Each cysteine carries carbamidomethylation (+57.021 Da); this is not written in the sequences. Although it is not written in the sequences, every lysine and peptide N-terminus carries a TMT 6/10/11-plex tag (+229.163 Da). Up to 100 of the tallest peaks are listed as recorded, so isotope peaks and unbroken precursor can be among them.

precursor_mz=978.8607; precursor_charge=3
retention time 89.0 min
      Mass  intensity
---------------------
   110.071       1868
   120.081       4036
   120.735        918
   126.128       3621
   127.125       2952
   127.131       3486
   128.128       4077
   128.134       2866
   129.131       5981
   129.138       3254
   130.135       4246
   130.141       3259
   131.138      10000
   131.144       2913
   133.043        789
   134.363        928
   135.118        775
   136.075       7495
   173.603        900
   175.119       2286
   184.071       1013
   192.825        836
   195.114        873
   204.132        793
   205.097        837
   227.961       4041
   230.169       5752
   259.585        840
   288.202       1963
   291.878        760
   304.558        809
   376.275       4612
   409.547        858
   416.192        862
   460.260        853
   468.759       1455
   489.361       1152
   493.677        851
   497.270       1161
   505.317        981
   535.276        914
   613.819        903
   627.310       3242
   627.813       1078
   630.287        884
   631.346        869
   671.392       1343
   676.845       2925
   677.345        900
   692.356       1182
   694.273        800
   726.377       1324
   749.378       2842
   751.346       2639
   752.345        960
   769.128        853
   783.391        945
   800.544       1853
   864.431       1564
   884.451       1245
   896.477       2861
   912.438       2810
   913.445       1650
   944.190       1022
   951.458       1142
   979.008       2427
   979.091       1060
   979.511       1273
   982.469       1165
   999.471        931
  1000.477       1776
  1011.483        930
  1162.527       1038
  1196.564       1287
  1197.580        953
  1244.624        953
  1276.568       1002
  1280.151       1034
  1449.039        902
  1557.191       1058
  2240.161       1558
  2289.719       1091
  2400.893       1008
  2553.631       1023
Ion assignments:
- 376.275: y1 +K
- 489.361: y2 +L
- 800.544: y5 +PTI
- 671.392: b4
- 468.759: b6²⁺ +HQ
- 497.270: b7²⁺ +G
- 627.310: b9²⁺ +ME
- 676.845: b10²⁺ +V
- 726.377: b11²⁺ +V
- 1280.151: b20²⁺
- 110.071: imm. H
- 136.075: imm. Y
- 230.169: tag ion
- 126.128: tag reporter
- 127.125: tag reporter
- 127.131: tag reporter
- 128.128: tag reporter
- 128.134: tag reporter
- 129.131: tag reporter
- 129.138: tag reporter
- 130.135: tag reporter
- 130.141: tag reporter
- 131.138: tag reporter
- 131.144: tag reporter
- 627.813: b9²⁺+i
- 677.345: b10²⁺+i
Interpretation: NVIDHQGMEVVYELYDPTILK
ID confidence: 90%
Modifications: only the fixed ones
Elemental formula: C128[13C]8H214N28[15N]2O39S
Mass error: -0.4 ppm
Share of listed intensity explained: 53%
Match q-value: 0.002
Protein: Large ribosomal subunit protein bL19m (mRpL19, Q9VHN6)
Protein positions: 144-164
Precursor neutral mass: 2933.560 Da
Order not shown by the fragments: N1-D4, H5-Q6, M8-E9, Y12-D16, P17-I19

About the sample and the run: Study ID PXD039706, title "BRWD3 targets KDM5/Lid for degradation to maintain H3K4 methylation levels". The sample comes from Drosophila melanogaster. The sample: material: embryos; time: 18-24 h after egg laying; extract: anti-HA immunoprecipitation; mixed conditions: BRWD3-HA IP and Oregon-R control IP, 3 replicates each. The digesting enzyme was trypsin. The instrument in this experiment was Orbitrap Fusion; ions were fragmented by HCD.